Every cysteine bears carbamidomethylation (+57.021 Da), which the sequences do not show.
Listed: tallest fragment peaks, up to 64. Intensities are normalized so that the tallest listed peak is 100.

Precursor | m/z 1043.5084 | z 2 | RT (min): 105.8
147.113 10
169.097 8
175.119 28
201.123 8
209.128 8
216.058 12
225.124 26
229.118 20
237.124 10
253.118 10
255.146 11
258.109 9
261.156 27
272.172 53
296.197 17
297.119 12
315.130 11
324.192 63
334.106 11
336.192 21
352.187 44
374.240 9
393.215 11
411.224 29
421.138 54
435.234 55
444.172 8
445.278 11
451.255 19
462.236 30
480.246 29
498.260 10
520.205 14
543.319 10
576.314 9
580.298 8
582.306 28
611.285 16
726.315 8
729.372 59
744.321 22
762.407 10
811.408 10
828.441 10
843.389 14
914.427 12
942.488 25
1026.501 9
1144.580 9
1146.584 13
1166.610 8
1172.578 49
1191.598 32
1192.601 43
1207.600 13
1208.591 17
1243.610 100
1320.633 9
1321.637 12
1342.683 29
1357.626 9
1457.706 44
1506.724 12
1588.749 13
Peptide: [Gln->pyro-Glu]-QLVSSMDVAETNVFFYPR
Conf.: 0.90
Other candidates: none found
Modified residues: cyclisation to pyroglutamate on the N-terminus | Formula: C95H140N22O29S | Precursor mass error: +7.0 ppm | Matched intensity: 65% | Protein match: SEC24 homolog C, COPII coat complex component (Sec24c, G3X972) | Protein positions: 935-952 | Species: Mus musculus | Precursor neutral mass: 2085.002 Da | Order not shown by the fragments: Q1-L2, E10-T11
Annotated peaks:
m/z 175.12: y1 +R
m/z 272.17: y2 +P
m/z 435.23: y3 +Y
m/z 582.31: y4 +F
m/z 729.37: y5 +F
m/z 828.44: y6 +V
m/z 942.49: y7 +N
m/z 1172.58: y9 +ET
m/z 1243.61: y10 +A
m/z 1342.68: y11 +V
m/z 1457.71: y12 +D
m/z 1588.75: y13 +M
m/z 225.12: b2 +[Gln->pyro-Glu]-QL
m/z 324.19: b3 +V
m/z 411.22: b4 +S
m/z 498.26: b5 +S
m/z 744.32: b7 +MD
m/z 843.39: b8 +V
m/z 914.43: b9 +A
m/z 1357.63: b13
m/z 255.15: y2-NH3
m/z 811.41: y6-NH3
m/z 1026.50: y8-NH3
m/z 393.22: b4-H2O
m/z 480.25: b5-H2O
m/z 611.29: b6-H2O
m/z 726.32: b7-H2O
m/z 296.20: a3
m/z 334.11: int SMD
m/z 421.14: int SSMD
m/z 462.24: int TNVF

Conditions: Organism: Mus musculus. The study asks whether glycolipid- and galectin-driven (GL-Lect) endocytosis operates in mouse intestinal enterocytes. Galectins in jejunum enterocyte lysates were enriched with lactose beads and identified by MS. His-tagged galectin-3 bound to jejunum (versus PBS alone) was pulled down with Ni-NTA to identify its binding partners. Digestion enzyme: trypsin. Fragmented using HCD.